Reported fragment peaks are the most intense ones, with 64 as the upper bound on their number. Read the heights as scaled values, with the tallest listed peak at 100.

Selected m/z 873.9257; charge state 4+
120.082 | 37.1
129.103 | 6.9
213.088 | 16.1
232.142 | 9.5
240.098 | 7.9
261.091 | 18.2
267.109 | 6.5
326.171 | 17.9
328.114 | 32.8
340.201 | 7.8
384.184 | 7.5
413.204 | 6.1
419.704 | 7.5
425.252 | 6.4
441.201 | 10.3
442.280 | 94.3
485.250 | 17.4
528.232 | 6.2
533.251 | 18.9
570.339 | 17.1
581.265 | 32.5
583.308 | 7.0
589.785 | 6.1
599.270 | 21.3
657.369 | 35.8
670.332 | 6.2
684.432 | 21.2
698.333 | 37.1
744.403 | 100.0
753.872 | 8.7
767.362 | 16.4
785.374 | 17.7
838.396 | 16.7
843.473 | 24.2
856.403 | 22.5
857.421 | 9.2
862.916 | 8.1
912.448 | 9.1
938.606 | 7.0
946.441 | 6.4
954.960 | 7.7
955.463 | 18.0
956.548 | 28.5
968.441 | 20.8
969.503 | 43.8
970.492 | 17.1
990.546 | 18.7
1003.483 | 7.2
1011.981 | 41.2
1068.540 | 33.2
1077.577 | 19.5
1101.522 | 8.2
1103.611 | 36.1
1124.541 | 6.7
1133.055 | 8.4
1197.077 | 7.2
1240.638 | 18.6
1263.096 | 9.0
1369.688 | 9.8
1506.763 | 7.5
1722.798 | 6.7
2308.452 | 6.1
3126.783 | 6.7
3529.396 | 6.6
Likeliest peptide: DPDLSAVSALMEQINSVSEHEYSFVSSQPLGR
Reliability: very high
Lower-ranked matches: none in contention
Formula: C150H234N40O54S
Explained intensity: 72%
Cleavages seen: 25 of 31
Species: Homo sapiens
Measured neutral mass: 3491.674 Da
Ion assignments:
120.082 | 37.1 imm. F
129.103 | 6.9 ?
213.088 | 16.1 b2
232.142 | 9.5 y2
240.098 | 7.9 ?
261.091 | 18.2 int ME
267.109 | 6.5 int EH
326.171 | 17.9 int PDL
328.114 | 32.8 b3
340.201 | 7.8 ?
384.184 | 7.5 ?
413.204 | 6.1 a4
419.704 | 7.5 ?
425.252 | 6.4 y4-NH3
441.201 | 10.3 b4
442.280 | 94.3 y4
485.250 | 17.4 ?
528.232 | 6.2 b5
533.251 | 18.9 ?
570.339 | 17.1 y5
581.265 | 32.5 b6-H2O
583.308 | 7.0 int PDLSAV
589.785 | 6.1 ?
599.270 | 21.3 b6
657.369 | 35.8 y6
670.332 | 6.2 ?
684.432 | 21.2 ?
698.333 | 37.1 b7
744.403 | 100.0 y7
753.872 | 8.7 y13(2+)
767.362 | 16.4 b8-H2O
785.374 | 17.7 b8
838.396 | 16.7 b9-H2O
843.473 | 24.2 y8
856.403 | 22.5 b9
857.421 | 9.2 ?
862.916 | 8.1 ?
912.448 | 9.1 ?
938.606 | 7.0 ?
946.441 | 6.4 y17-NH3(2+)
954.960 | 7.7 y17(2+)
955.463 | 18.0 ?
956.548 | 28.5 ?
968.441 | 20.8 ?
969.503 | 43.8 b10
970.492 | 17.1 ?
990.546 | 18.7 y9
1003.483 | 7.2 y18-NH3(2+)
1011.981 | 41.2 y18(2+)
1068.540 | 33.2 y19(2+)
1077.577 | 19.5 y10
1101.522 | 8.2 ?
1103.611 | 36.1 ?
1124.541 | 6.7 ?
1133.055 | 8.4 ?
1197.077 | 7.2 y21(2+)
1240.638 | 18.6 y11
1263.096 | 9.0 ?
1369.688 | 9.8 y12
1506.763 | 7.5 ?
1722.798 | 6.7 y15
2308.452 | 6.1 ?
3126.783 | 6.7 ?
3529.396 | 6.6 ?

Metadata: Species of origin: Homo sapiens. The protease here was trypsin. Note that fragmentation was by HCD.